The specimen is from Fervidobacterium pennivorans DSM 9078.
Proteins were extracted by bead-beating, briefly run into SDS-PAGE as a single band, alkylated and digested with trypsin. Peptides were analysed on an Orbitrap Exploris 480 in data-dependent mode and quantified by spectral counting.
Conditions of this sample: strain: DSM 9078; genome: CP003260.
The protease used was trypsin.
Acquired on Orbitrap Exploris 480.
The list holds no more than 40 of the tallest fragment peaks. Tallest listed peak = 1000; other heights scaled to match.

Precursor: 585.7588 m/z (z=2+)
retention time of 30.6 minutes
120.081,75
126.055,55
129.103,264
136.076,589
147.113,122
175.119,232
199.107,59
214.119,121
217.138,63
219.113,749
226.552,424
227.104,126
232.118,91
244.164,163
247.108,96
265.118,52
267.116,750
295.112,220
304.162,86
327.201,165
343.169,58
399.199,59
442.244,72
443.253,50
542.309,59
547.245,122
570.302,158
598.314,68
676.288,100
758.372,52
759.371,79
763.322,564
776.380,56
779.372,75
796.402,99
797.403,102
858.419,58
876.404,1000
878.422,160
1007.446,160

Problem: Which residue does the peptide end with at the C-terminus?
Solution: Arginine, symbol R.

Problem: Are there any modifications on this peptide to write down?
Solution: No modifications to list.

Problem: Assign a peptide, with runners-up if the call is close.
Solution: YMLSENEER (almost certain)

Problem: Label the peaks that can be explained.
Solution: 136.076 is Imm-Y, 175.119 is y1, 265.118 is y4-H2O^2, 267.116 is a2, 295.112 is b2, 304.162 is y2, 547.245 is y4, 676.288 is y5, 763.322 is y6, 876.404 is y7, 1007.446 is y8

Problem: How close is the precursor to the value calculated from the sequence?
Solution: +0.6 ppm, based on a calculated m/z of 585.7584.

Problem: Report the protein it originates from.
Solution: Oligoendopeptidase, pepF/M3 family (Ferpe_1906, H9UEL2), residues 140 to 148.

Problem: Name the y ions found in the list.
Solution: y1, y2, y4, y5, y6, y7 and y8.